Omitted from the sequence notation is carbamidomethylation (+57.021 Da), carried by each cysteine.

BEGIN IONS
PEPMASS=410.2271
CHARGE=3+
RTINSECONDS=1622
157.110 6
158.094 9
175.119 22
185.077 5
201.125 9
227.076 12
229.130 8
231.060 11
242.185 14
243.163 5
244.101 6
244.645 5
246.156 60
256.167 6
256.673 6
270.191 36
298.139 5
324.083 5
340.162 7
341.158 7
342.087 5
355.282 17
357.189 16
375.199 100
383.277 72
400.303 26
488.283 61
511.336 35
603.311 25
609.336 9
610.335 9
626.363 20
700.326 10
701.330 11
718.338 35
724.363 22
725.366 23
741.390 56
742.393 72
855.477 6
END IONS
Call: RLLQDDLEAR [0.99]
Elemental formula: C51H89N17O18
Mass error: +1.9 ppm
Intensity explained: 73%
Bonds covered: 8 of 9
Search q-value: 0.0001
From protein: Acetyl-CoA carboxylase ACC1 (ACC1, S8FE00)
Observed mass: 1227.659 Da
Order not shown by the fragments: R1-L2
Interpreted peaks: y1-H2O (157.110) | y1-NH3 (158.094) | y1 (175.119) | y2-NH3 (229.130) | internal DD (231.060) | y4²⁺ (244.645) | y2 (246.156) | b2 (270.191) | a3 (355.282) | y3-H2O (357.189) | y3 (375.199) | b3 (383.277) | y4 (488.283) | b4 (511.336) | y5 (603.311) | b5-NH3 (609.336) | b5 (626.363) | y6-H2O (700.326) | y6 (718.338) | b6-NH3 (724.363) | b6 (741.390)

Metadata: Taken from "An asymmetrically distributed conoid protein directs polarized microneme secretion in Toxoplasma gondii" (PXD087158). Sample species: Toxoplasma gondii ME49. Biotinylated proteins enriched on streptavidin magnetic beads, separated by SDS-PAGE, in-gel reduced, alkylated and trypsin-digested; peptides analysed by LC-MS/MS on Orbitrap Astral and Orbitrap Eclipse. Sample conditions: extract: streptavidin enrichment of biotinylated proteins, in-gel tryptic digest. Proteolysis was carried out with trypsin.